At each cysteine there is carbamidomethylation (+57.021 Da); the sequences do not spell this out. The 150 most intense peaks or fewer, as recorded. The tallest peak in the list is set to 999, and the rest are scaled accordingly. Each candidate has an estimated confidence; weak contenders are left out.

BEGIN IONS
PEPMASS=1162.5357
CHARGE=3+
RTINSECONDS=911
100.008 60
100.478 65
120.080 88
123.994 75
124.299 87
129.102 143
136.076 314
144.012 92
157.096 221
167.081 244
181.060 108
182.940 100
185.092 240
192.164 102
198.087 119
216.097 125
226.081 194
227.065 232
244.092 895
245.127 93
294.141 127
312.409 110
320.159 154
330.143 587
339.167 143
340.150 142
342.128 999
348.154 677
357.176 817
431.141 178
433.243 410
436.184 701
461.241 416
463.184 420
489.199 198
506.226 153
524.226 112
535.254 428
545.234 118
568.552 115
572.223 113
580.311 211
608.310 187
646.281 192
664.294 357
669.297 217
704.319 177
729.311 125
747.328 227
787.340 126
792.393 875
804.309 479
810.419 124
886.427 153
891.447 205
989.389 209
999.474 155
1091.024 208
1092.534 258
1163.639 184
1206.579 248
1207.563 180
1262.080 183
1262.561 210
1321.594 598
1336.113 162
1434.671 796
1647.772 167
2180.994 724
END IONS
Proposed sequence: QDLPSYLFPEDPSYDANVIDDEAVKEVCEK, probability 90%
Mods: only the fixed ones; Bond coverage: 13 of 29; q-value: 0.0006; Precursor neutral mass: 3484.585 Da; Order not fixed by the main ion series: Q1-D2, P4-Y6, L7-D11, P12-A16, N17-V18, D21-A23, C28-K30
Peak identities:
mz,ion
342.13,internal-PED
244.09,b2
792.39,y6
357.18,b3
1434.67,y12
2180.99,y19
436.18,y3
348.15,internal-PSY
1321.59,y11
330.14,internal-PSY-H2O
535.25,y4
463.18,internal-DPSY
461.24,internal-LPSY
664.29,y5
136.08,Imm-Y
1206.58,y10
167.08,internal-PS-H2O
185.09,internal-PS
227.07,b2-NH3
157.10,internal-PS-CO
891.45,y7
489.20,internal-FPED
226.08,b2-H2O
646.28,y5-H2O
608.31,internal-PSYLF
431.14,internal-DDEA
704.32,b6
1647.77,y14
129.10,y1-H2O
339.17,b3-H2O
340.15,b3-NH3
216.10,a2
524.23,b5-NH3
245.13,internal-FP
120.08,Imm-F

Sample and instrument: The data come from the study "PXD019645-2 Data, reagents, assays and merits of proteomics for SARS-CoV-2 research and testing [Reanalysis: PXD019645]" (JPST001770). Digest: trypsin. The data come from Orbitrap Fusion Lumos.